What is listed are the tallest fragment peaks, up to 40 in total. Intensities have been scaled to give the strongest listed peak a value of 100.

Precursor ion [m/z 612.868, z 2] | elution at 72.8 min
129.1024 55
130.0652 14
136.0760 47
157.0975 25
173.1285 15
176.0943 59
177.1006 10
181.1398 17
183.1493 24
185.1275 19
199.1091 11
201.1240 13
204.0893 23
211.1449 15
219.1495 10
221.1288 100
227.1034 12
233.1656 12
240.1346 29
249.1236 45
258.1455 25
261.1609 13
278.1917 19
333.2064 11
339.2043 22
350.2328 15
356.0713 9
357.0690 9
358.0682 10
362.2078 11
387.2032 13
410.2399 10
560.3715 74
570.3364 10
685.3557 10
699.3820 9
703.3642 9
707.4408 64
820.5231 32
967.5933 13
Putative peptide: GVTFLFPIQAK[Label:2H(4)]
Match confidence: very high, 99%
Lower-ranked matches: none found
Modified residues: a SILAC label on K11
Monoisotopic mass: 1223.7216 Da
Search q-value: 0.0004
Species: Homo sapiens
Order taken from the database: G1-V2, P7-I8, Q9-K11
Ion assignments: 560.3715 (y5) | 707.4408 (y6) | 129.1024 (a2) | 820.5231 (y7) | 240.1346 (b3-H2O) | 157.0975 (b2) | 258.1455 (b3) | 339.2043 (internal PIQ) | 350.2328 (y3) | 967.5933 (y8) | 387.2032 (b4-H2O) | 333.2064 (y3-NH3) | 362.2078 (internal TFL) | 410.2399 (internal PIQA)

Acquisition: The sample originates from Homo sapiens. Cleaved with trypsin. MS/MS on Q Exactive Plus, fragmentation by HCD.